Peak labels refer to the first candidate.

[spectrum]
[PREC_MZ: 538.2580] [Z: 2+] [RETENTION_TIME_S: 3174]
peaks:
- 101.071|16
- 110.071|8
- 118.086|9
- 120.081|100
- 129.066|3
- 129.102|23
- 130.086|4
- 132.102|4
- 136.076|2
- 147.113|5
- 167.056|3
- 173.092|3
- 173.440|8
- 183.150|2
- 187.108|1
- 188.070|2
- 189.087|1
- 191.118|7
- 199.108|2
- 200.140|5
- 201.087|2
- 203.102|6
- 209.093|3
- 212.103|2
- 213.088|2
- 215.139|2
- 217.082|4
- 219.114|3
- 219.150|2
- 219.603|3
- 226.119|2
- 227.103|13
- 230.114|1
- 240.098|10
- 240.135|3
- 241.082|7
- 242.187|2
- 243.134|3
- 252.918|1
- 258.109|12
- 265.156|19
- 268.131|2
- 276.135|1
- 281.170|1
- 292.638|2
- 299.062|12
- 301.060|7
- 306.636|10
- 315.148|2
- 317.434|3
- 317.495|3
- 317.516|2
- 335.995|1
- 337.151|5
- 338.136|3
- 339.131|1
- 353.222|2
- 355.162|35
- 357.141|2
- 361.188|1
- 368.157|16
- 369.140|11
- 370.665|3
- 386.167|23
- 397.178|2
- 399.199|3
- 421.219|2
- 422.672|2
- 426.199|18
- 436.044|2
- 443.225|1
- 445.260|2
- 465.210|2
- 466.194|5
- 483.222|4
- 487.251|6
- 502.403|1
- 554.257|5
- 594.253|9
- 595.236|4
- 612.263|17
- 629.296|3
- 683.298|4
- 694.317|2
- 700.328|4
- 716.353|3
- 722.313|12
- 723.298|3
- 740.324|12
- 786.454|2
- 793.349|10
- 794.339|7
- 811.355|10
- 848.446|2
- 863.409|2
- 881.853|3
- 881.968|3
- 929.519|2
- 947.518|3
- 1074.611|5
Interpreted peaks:
- 118.09: y1+
- 265.16: y2+
- 258.11: b2+
- 386.17: b3+
- 483.22: b4+
- 612.26: b5+
- 740.32: b6+
- 811.36: b7+
- 240.10: b2-H2O+
- 241.08: b2-NH3+
- 368.16: b3-H2O+
- 369.14: b3-NH3+
- 465.21: b4-H2O+
- 466.19: b4-NH3+
- 594.25: b5-H2O+
- 595.24: b5-NH3+
- 722.31: b6-H2O+
- 723.30: b6-NH3+
- 793.35: b7-H2O+
- 794.34: b7-NH3+
- 101.07: a1+
- 230.11: a2+
- 191.12: internal AF-CO
- 199.11: internal PE-CO
- 209.09: internal PE-H2O
- 219.11: internal AF
- 226.12: internal QP
- 227.10: internal PE
- 337.15: internal EQP-H2O
- 355.16: internal EQP
- 426.20: internal PEQA
- 120.08: Imm-F
Peptide call: QEQPEQAFV
How sure: confident
Other candidates: n/a
Formula: C47H70N12O17 | Theoretical neutral mass: 1074.4982 Da | Precursor error: +3.0 ppm | Matched intensity: 64% | Bonds covered: 7 of 8 | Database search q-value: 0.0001 | From protein: TBC1 domain family member 2B (TBC1D2B, Q9UPU7) | Position in protein: 578-586 | Species: Homo sapiens | Observed mass: 1074.501 Da | Order not fixed by the main ion series: Q1-E2

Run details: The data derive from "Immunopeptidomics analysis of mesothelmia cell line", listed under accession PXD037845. Species sampled: Homo sapiens. The spectra come from peptides that were not subjected to protease digestion. The peptides were measured on Orbitrap Fusion.